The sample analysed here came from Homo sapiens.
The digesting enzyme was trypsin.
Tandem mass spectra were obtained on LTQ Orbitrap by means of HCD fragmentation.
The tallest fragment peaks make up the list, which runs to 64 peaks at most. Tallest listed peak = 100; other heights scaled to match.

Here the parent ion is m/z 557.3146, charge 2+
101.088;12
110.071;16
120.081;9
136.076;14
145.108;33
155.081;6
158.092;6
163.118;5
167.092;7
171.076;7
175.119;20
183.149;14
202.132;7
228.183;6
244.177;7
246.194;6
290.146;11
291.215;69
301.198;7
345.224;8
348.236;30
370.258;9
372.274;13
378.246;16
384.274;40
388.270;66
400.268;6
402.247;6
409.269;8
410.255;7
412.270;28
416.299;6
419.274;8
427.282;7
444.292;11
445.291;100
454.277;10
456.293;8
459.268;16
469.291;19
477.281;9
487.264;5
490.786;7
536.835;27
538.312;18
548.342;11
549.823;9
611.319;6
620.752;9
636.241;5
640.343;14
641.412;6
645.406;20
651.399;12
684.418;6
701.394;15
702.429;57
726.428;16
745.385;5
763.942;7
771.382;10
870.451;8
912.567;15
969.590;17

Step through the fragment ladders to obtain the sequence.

Since the precursor at m/z 557.3146 has charge 2+, its neutral mass is 1112.615 Da.

y ions read from the C-terminal end; the starting point is water plus a proton (19.018):
y1 291.215: +272.197 = K(+144.10)
y2 348.236: +57.021 = G
y3 477.281: +129.045 = E
y4 640.343: +163.062 = Y
y5 771.382: +131.039 = M
y6 870.451: +99.069 = V
Between the last y ion and the whole peptide (MH+): 243.17 = V with the terminal +144.10

Peptide match [+144.1021]-VVMYEGK[+144.1021]; calc. mass 1112.614 Da.

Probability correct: 0.99
Interpreted peaks: 136.076 immonium Y | 145.108 cleaved tag | 244.177 b1+ | 291.215 y1+ | 348.236 y2+ | 459.268 y3-H2O+ | 477.281 y3+ | 640.343 y4+ | 771.382 y5+ | 870.451 y6+